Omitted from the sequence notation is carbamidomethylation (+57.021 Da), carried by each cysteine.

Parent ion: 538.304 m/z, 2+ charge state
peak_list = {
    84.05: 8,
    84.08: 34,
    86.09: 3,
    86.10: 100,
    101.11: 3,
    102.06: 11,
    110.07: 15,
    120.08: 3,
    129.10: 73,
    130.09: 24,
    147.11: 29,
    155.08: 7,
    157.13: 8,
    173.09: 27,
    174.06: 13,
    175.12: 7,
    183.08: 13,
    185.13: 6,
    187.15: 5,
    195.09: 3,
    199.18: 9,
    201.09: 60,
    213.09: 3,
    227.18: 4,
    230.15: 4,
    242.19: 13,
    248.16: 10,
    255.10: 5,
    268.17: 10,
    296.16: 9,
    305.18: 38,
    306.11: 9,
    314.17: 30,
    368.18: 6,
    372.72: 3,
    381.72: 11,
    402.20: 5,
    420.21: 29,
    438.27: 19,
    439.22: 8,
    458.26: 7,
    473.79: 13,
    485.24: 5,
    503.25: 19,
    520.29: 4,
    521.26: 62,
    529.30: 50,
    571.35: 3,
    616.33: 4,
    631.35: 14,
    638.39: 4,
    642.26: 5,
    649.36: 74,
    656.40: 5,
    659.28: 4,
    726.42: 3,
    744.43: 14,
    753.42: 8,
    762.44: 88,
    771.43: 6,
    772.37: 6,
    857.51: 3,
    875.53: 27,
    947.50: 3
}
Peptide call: EAILKTN(+0.98)GTK
Confidence: 99%
Also possible: nothing close
PTMs: deamidation on N7 | Elemental formula: C46H82N12O17 | Calculated mass: 1074.5921 Da | Intensity explained: 88% | Bonds covered: 9 of 9 | Measured neutral mass: 1074.593 Da | Residues whose order the peaks leave open: none
Peak assignments:
- Imm-L/I, 86.10
- y7, 762.44
- y6, 649.36
- y1-H2O, 129.10
- y5, 521.26
- b2, 201.09
- precursor-H2O^2+, 529.30
- y3, 305.18
- Imm-K-NH3, 84.08
- b3, 314.17
- y1, 147.11
- y4, 420.21
- a2, 173.09
- y8, 875.53
- y1-NH3, 130.09
- y5-H2O, 503.25
- y8^2+, 438.27
- y7-H2O, 744.43
- y6-H2O, 631.35
- y9^2+, 473.79
- int. LK, 242.19
- b2-H2O, 183.08
- y7^2+, 381.72
- a1, 102.06
- y2, 248.16
- int. IL-CO, 199.18
- b3-H2O, 296.16
- int. AI-CO, 157.13
- Imm-E-H2O, 84.05
- b7-H2O, 753.42
- int. LKTN(+0.98), 458.26
- b7, 771.43
- int. AI, 185.13
- y4-H2O, 402.20
- b6, 656.40
- b6-H2O, 638.39
- y2-H2O, 230.15
- int. IL, 227.18
- y7-H2O^2+, 372.72
- y8-H2O, 857.51
- Imm-K, 101.11

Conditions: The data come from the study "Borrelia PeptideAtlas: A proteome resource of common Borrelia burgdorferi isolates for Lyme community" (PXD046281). Organism(s): Borreliella burgdorferi. The sample: run type: fraction series; strain: B31-5A4; extract: total proteome, high pH reversed-phase fractionation; fraction: fraction 8.